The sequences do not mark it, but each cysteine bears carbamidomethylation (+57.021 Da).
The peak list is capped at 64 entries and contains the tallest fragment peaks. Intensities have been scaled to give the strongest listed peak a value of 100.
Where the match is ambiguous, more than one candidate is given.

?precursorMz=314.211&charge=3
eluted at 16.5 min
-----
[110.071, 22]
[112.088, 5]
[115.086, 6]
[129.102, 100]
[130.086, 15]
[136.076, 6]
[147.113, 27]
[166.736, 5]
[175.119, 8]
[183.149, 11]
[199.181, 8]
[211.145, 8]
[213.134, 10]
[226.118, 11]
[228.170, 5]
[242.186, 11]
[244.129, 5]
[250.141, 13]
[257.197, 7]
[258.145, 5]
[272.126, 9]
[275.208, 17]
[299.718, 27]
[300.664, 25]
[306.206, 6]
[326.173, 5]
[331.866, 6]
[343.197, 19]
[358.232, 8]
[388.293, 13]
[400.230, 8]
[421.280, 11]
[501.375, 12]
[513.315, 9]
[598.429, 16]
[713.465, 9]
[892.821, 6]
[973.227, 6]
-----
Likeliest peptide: VKDPLIKK
Confidence in the match: 99%
PTMs: none; Molecular formula: C44H81N11O11
Fragment assignments: {"129.102": "y1-H2O", "130.086": "y1-NH3", "147.113": "y1", "211.145": "b2-NH3", "228.170": "b2", "257.197": "y2-H2O", "275.208": "y2", "299.718": "y5 2+", "326.173": "b3-NH3", "343.197": "b3", "388.293": "y3", "421.280": "y7 2+", "501.375": "y4", "598.429": "y5"}

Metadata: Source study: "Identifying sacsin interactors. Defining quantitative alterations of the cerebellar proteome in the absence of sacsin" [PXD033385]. The study's record names Homo sapiens and Mus musculus. Digestion enzyme: trypsin. Fragment ions were generated by HCD.